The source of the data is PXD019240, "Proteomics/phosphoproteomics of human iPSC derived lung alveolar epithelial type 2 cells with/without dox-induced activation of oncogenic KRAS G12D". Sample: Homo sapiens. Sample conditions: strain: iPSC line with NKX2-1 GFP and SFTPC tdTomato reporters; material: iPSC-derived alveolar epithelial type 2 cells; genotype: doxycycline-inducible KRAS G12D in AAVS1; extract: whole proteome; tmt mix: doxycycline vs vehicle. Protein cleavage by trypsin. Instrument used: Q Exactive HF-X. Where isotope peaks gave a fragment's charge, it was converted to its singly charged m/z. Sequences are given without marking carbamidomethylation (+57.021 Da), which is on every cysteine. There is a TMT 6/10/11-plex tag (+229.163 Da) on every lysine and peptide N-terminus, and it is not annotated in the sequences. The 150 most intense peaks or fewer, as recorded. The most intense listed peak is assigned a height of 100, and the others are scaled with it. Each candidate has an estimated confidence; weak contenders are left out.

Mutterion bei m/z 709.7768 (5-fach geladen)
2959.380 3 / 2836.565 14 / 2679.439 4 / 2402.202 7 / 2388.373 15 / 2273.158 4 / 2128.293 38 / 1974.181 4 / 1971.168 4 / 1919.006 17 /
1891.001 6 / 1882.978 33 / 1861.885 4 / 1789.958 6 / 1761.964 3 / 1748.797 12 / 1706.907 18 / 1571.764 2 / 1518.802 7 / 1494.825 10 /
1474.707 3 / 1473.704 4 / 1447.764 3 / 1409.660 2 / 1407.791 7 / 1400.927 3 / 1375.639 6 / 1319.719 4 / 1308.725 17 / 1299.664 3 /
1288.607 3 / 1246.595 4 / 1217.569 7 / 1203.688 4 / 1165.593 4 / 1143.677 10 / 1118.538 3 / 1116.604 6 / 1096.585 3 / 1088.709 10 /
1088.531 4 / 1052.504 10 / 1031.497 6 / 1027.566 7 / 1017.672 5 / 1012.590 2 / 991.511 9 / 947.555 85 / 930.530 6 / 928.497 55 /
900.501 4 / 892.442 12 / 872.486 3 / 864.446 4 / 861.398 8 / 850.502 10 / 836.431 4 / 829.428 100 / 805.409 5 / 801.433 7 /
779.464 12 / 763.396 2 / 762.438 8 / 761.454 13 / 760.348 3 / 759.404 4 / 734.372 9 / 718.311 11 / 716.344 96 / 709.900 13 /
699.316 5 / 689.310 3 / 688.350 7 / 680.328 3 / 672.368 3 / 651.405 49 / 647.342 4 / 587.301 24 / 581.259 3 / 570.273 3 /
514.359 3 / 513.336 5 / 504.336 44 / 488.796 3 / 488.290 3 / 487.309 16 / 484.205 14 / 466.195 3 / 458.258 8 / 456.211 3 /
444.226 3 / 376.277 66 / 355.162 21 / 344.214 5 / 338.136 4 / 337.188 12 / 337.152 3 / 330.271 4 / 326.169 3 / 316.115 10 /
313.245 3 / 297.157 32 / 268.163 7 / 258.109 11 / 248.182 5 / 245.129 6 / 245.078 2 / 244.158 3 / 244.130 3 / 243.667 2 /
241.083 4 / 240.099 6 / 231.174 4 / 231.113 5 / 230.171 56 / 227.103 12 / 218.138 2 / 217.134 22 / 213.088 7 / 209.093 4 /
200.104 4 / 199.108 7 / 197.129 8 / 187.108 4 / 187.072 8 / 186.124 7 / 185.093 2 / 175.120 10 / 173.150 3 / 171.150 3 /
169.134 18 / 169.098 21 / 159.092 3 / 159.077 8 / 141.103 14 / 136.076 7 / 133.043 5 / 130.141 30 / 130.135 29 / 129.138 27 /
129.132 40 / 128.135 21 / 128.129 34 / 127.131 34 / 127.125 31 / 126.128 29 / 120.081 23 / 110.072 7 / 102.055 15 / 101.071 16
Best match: NNEELVVSASCKEPEQEPVPAQFQK
ID confidence: secure, 99%
Molecular formula: C146[13C]12H253N36[15N]3O50S
Calculated mass: 3543.8488 Da
Precursor mass error: -0.3 ppm
Matched intensity: 71%
Bonds covered: 17 of 24
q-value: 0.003
Protein: Zinc finger protein 512 (ZNF512, Q96ME7)
Stretches of unproven order: S8-K12, P14-Q16, P18-V19
Interpreted peaks:
m/z 829.43: b5
m/z 716.34: b4
m/z 947.56: y6
m/z 376.28: y1
m/z 230.17: whole tag
m/z 928.50: b6
m/z 651.41: y3
m/z 504.34: y2
m/z 129.13: reporter
m/z 127.13: reporter
m/z 128.13: reporter
m/z 297.16: int(PAQ)
m/z 127.13: reporter
m/z 130.14: reporter
m/z 130.14: reporter
m/z 126.13: reporter
m/z 129.14: reporter
m/z 587.30: b3
m/z 120.08: imm(F)
m/z 128.14: reporter
m/z 169.10: int(PA)
m/z 355.16: int(PEQ)
m/z 169.13: int(PV-CO)
m/z 1919.01: b13
m/z 487.31: y2-NH3
m/z 101.07: imm(Q)
m/z 102.06: imm(E)
m/z 141.10: int(PA-CO)
m/z 484.21: int(EPEQ)
m/z 761.45: y4-H2O
m/z 779.46: y4
m/z 227.10: int(EP)
m/z 258.11: int(EQ)
m/z 850.50: y5
m/z 1143.68: y8
m/z 734.37: int(SCKE)
m/z 762.44: y4-NH3
m/z 458.26: b2
m/z 197.13: int(PV)
m/z 159.08: int(SA)
m/z 801.43: a5
m/z 688.35: a4
m/z 1027.57: b7
m/z 2402.20: b17
m/z 199.11: int(EP-CO)
m/z 930.53: y6-NH3
m/z 1891.00: a13
m/z 1789.96: b12
m/z 240.10: int(EQ-H2O)
m/z 133.04: imm(C(cam))
m/z 699.32: b4-NH3
m/z 344.21: b1
m/z 187.11: int(VS)
m/z 647.34: int(CKE)
m/z 231.17: whole tag+i
m/z 209.09: int(EP-H2O)
m/z 200.10: int(AQ)
m/z 900.50: a6
m/z 2273.16: b16
m/z 444.23: int(PAQF)
m/z 581.26: int(PEQEP)
m/z 1761.96: a12
m/z 244.16: y2-NH3^2
m/z 1096.59: b8-H2O
m/z 680.33: int(PEQEPV)
m/z 337.15: int(PEQ-H2O)
m/z 1299.66: b19^2
m/z 570.27: b3-NH3